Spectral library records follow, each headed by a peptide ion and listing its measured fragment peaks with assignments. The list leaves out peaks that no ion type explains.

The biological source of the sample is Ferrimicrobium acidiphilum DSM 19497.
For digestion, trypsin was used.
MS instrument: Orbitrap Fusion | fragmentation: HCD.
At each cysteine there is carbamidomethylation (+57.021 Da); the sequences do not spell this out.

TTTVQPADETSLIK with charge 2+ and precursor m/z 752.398
147.112:2 = y1
173.127:5 = int TV-CO
185.092:6 = b2-H2O
201.124:5 = int TV
203.102:3 = b2
286.139:23 = b3-H2O
304.150:5 = b3
385.209:11 = b4-H2O
403.221:4 = b4
460.316:3 = y4
487.260:4 = y9^2
513.266:4 = b5-H2O
542.286:8 = y10-H2O^2
690.404:4 = y6
805.438:3 = y7
876.471:5 = y8
973.520:100 = y9
1083.558:7 = y10-H2O
1084.553:27 = y10-NH3
1101.579:23 = y10
1200.657:9 = y11
1301.700:10 = y12
How sure: 0.99

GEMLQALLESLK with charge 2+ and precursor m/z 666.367
147.114:8 = y1
159.077:8 = a2
187.072:35 = b2
318.112:42 = b3
347.230:22 = y3
431.198:12 = b4
476.274:18 = y4
589.356:36 = y5
702.442:43 = y6
773.479:100 = y7
884.514:38 = y8-NH3
901.538:90 = y8
1014.628:49 = y9
How sure: 0.99

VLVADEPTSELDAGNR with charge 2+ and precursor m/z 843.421
171.113:2 = int VA
175.119:2 = y1
185.165:14 = a2
187.071:1 = int AD
213.160:29 = b2
245.077:2 = int DE
284.197:2 = int LVA
286.140:6 = int VAD
312.229:11 = b3
316.114:2 = int ADE
346.184:4 = y3
383.266:3 = b4
399.223:2 = int LVAD
415.183:7 = int VADE
417.222:12 = y4
480.283:2 = b5-H2O
498.293:3 = b5
528.270:6 = int PTSEL
530.259:9 = y10^2
532.248:5 = y5
599.341:2 = a6
627.335:4 = b6
643.297:1 = int PTSELD
645.335:6 = y6
737.346:4 = y14^2
774.373:2 = y7
861.409:7 = y8
962.458:6 = y9
1042.488:4 = y10-NH3
1059.510:100 = y10
1170.537:4 = y11-H2O
1188.552:21 = y11
1303.581:32 = y12
1356.599:3 = y13-H2O
1374.615:41 = y13
1473.687:15 = y14
How sure: 0.99

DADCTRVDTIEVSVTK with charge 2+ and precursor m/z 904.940
147.113:13 = y1
187.108:17 = int VS
230.150:11 = y2-H2O
248.161:69 = y2
347.228:19 = y3
434.263:36 = y4
533.331:37 = y5
638.781:55 = b11^2
662.377:13 = y6
688.317:11 = b12^2
688.813:18 = b12^2 isotope
722.824:41 = b13-H2O^2
731.825:15 = b13^2
754.393:63 = y13^2
772.352:12 = b14-H2O^2
831.888:17 = b15^2
847.428:95 = y15^2
876.508:21 = y8
895.931:82 = prec-H2O^2
933.374:45 = b8
1034.426:24 = b9
1147.502:52 = b10
1276.549:100 = b11
1375.614:66 = b12
1444.631:28 = b13-H2O
1462.642:48 = b13
1533.727:20 = a14
1561.711:80 = b14
1662.764:31 = b15
How sure: 0.99